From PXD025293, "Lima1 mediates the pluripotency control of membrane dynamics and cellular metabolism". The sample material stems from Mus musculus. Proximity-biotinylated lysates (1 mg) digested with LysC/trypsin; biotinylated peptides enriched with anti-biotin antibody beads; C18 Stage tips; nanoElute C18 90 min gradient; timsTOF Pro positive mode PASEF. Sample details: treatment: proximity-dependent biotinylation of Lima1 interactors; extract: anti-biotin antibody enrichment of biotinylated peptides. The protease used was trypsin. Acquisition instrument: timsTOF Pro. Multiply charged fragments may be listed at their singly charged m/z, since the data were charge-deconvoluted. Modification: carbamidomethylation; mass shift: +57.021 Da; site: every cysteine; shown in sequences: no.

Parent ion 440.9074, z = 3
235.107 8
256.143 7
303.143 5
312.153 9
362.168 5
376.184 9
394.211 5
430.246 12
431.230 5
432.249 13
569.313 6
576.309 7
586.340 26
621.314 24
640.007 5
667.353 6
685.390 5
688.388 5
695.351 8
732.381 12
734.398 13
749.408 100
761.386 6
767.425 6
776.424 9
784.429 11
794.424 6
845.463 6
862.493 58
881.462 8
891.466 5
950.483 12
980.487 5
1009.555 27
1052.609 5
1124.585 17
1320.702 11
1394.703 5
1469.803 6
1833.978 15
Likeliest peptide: PVDFIYRPWK
Estimated probability: 99%
PTMs: none; Molecular formula: C66H93N15O14; Monoisotopic mass: 1319.7026 Da; Explained intensity: 59%; Bond coverage: 6 of 9; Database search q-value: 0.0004; Protein: CCR4-NOT transcription complex subunit 1 (Cnot1, Q6ZQ08); Observed mass: 1319.700 Da; Peptide ends: one end was not made by the enzyme; Order not fixed by the main ion series: P1-V2, P8-K10
Fragment annotation: b3 at 312.153; internal VDF at 362.168; internal DFI at 376.184; y3 at 430.246; y4-NH3 at 569.313; y4 at 586.340; y5-NH3 at 732.381; y5 at 749.408; y6-NH3 at 845.463; y6 at 862.493; b7 at 891.466; y7 at 1009.555; y8 at 1124.585; precursor at 1320.702